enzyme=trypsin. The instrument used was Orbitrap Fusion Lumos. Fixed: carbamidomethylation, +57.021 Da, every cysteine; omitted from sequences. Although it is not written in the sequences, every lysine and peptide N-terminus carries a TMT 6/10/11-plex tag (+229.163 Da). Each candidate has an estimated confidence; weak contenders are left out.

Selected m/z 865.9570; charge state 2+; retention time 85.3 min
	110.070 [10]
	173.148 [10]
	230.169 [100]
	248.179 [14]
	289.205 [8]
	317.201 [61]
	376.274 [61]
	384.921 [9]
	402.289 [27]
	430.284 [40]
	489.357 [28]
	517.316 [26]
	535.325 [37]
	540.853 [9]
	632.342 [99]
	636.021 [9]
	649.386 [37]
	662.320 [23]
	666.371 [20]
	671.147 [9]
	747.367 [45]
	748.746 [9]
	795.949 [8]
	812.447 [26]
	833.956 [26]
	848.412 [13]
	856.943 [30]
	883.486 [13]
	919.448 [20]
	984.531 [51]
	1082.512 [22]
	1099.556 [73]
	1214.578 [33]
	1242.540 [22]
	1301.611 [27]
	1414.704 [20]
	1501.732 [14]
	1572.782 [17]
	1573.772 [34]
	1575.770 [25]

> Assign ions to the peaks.
230.17 cleaved tag; 289.21 a1; 317.20 b1; 376.27 y1; 402.29 a2; 430.28 b2; 489.36 y2; 517.32 b3; 632.34 b4; 649.39 y3; 747.37 b5; 812.45 y4; 848.41 b6; 856.94 precursor-18^2; 883.49 y5; 919.45 b7; 984.53 y6; 1082.51 b8; 1099.56 y7; 1214.58 y8; 1242.54 b9; 1301.61 y9; 1414.70 y10

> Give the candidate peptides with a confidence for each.
SISN(deam)DTAYCIK, probability 99%

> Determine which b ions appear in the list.
b1, b2, b3, b4, b5, b6, b7, b8 and b9.

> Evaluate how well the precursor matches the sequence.
From the calculated m/z, 865.9554, an error of +1.9 ppm follows.

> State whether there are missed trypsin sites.
None.

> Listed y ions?
y1, y2, y3, y4, y5, y6, y7, y8, y9 and y10.